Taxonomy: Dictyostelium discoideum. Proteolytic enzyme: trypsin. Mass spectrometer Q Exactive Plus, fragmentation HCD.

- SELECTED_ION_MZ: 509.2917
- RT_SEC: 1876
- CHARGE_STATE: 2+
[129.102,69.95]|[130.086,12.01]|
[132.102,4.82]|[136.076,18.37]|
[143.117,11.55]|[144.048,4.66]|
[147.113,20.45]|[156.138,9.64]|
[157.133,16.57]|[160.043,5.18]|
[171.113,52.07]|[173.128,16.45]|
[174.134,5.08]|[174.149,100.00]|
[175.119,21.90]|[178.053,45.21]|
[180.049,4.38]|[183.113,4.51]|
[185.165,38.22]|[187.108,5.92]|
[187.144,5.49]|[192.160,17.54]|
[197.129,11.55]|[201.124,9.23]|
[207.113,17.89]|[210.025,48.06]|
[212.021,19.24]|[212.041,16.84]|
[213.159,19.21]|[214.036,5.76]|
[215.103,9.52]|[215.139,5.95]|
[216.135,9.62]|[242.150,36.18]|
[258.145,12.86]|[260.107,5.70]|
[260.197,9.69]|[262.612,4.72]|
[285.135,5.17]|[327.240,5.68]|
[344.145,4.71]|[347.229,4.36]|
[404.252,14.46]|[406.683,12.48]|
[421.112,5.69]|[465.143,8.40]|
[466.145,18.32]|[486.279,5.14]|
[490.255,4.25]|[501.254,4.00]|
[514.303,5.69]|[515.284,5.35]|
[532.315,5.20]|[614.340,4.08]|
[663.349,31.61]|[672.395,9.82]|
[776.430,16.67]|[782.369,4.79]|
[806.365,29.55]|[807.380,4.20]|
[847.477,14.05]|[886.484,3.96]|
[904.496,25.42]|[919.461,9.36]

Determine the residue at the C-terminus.
The residue is leucine or isoleucine (L/I).

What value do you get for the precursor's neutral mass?
1016.569 Da, i.e. (m/z − 1.00728) × 2.

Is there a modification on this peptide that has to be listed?
No, none.

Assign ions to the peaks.
132.10 y1 | 260.20 y2 | 347.23 y3 | 404.25 y4 | 532.32 y5 | 663.35 y6 | 776.43 y7 | 847.48 y8 | 904.50 y9 | 171.11 b2 | 242.15 b3 | 486.28 b5 | 614.34 b6 | 886.48 b9 | 514.30 y5-H2O | 515.28 y5-NH3 | 258.15 y5-NH3 2+ | 143.12 a2

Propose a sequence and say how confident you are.
#1 LGALMQGSKL (confidence 99%)